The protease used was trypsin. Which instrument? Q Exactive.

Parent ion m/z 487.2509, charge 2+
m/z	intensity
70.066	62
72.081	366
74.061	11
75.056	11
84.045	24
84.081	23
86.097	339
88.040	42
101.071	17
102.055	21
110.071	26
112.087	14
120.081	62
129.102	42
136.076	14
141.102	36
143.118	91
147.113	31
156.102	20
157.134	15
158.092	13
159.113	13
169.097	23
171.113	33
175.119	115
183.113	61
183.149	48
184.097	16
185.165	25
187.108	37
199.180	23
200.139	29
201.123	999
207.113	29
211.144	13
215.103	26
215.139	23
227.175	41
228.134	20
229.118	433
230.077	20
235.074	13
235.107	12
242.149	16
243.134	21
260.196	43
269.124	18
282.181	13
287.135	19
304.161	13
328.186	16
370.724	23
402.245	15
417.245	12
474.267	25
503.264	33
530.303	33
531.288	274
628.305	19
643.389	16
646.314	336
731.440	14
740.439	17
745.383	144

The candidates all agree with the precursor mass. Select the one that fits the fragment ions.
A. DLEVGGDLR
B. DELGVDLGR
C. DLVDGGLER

It's C: DLVDGGLER. Count the b and y ions that match: 3 for A, 1 for B and 9 for C.

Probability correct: 0.99
Assigned peaks: V immonium at 72.081; E-H2O immonium at 84.045; L/I immonium at 86.097; a1 at 88.040; E immonium at 102.055; R-NH3 immonium at 112.087; internal GL-CO at 143.118; y1-NH3 at 158.092; internal GL at 171.113; y1 at 175.119; internal VD-CO at 187.108; a2 at 201.123; internal VD at 215.103; internal LE-CO at 215.139; internal GGL at 228.134; b2 at 229.118; internal DGG at 230.077; internal LE at 243.134; y2-NH3 at 287.135; y2 at 304.161; b3 at 328.186; y3 at 417.245; y4 at 474.267; y5 at 531.288; y6-H2O at 628.305; y6 at 646.314; y7 at 745.383